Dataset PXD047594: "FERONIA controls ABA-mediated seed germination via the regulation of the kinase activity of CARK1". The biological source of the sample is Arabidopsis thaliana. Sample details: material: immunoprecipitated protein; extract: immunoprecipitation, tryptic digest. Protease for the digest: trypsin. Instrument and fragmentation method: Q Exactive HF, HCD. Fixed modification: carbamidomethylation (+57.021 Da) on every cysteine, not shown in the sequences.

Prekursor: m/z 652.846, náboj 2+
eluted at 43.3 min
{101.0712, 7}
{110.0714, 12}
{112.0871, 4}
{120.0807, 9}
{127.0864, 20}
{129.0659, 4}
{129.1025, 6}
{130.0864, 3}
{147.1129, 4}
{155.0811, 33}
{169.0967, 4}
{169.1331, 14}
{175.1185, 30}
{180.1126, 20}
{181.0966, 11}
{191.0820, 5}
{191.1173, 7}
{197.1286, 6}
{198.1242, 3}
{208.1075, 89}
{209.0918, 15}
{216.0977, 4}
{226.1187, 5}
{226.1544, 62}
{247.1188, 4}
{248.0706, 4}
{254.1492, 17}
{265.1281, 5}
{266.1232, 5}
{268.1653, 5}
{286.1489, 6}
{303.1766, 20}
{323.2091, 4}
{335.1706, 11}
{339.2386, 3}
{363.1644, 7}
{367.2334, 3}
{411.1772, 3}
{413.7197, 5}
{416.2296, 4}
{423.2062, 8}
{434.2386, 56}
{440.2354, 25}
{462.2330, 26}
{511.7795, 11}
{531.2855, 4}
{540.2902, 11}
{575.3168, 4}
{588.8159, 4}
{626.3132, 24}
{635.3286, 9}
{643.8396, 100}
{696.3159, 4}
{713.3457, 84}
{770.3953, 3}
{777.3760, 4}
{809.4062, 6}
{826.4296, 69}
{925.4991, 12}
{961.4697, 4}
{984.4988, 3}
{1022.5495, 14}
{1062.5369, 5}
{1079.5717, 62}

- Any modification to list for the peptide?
  No, nothing to report.

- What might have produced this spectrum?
  QPGPVLSWHQR - 99%

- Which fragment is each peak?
  101.07 -> a1; 110.07 -> immonium H; 112.09 -> immonium R-NH3; 127.09 -> int PG-CO; 155.08 -> int PG; 169.13 -> int PV-CO; 175.12 -> y1; 197.13 -> int PV; 198.12 -> a2; 208.11 -> b2-H2O; 209.09 -> b2-NH3; 226.12 -> b2; 254.15 -> int GPV; 265.13 -> b3-H2O; 266.12 -> int HQ; 286.15 -> y2-NH3; 303.18 -> y2; 363.16 -> b4-NH3; 367.23 -> int GPVL; 411.18 -> int SWH; 413.72 -> y6++; 423.21 -> y3-NH3; 440.24 -> y3; 462.23 -> b5-NH3; 511.78 -> y8++; 531.29 -> y9-H2O++; 540.29 -> y9++; 575.32 -> b6-NH3; 588.82 -> y10++; 626.31 -> y4; 643.84 -> parent-H2O++; 696.32 -> y5-NH3; 713.35 -> y5; 809.41 -> y6-NH3; 826.43 -> y6; 925.50 -> y7; 984.50 -> b9-H2O; 1022.55 -> y8; 1062.54 -> y9-NH3; 1079.57 -> y9